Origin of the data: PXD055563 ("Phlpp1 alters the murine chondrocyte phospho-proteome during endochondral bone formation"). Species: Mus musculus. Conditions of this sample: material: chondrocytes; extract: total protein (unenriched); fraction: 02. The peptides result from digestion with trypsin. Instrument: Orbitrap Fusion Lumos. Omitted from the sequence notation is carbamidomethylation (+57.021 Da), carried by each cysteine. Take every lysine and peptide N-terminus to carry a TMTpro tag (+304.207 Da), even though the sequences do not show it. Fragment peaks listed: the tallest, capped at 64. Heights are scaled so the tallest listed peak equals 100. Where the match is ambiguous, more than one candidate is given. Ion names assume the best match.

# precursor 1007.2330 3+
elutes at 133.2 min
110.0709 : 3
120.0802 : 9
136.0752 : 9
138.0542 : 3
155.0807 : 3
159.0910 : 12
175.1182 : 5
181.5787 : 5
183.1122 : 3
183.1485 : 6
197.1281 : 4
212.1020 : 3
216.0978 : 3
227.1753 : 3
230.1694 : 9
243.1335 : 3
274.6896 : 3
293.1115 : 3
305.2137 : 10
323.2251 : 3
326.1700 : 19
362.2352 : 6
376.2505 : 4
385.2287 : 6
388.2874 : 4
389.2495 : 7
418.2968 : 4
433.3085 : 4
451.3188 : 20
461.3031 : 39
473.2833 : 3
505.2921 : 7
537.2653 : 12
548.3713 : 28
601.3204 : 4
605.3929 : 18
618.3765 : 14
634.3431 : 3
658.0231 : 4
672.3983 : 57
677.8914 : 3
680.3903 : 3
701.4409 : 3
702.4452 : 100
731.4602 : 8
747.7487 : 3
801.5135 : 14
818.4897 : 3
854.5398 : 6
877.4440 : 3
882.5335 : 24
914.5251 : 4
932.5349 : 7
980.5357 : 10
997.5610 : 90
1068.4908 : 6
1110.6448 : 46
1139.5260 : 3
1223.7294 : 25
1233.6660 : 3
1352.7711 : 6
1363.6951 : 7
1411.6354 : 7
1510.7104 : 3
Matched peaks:
451.3188 y1
548.3713 y2
274.6896 y2++
605.3929 y3
702.4452 y4
801.5135 y5
362.2352 b1
461.3031 b2
672.3983 b4
882.5335 b6
997.5610 b7
1110.6448 b8
1223.7294 b9
1352.7711 b10
980.5357 b7-NH3
433.3085 a2
854.5398 a6
155.0807 internal PG
197.1281 internal VP
212.1020 internal PN
227.1753 internal LL
243.1335 internal LE
293.1115 internal YE
326.1700 internal PID
537.2653 internal PNPID
136.0752 immonium Y
305.2137 tag ion
Possible identities:
- GVPNPIDLLESTLYESSVVPGPK	0.99
Modifications: only the fixed ones; Molecular formula: C125[13C]14H225N27[15N]4O42; Precursor mass error: -0.1 ppm; Bond coverage: 13 of 22; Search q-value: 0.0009; Protein: Transient receptor potential cation channel subfamily V member 4 (Trpv4, Q9EPK8); Protein positions: 78-100; Neutral mass: 3018.677 Da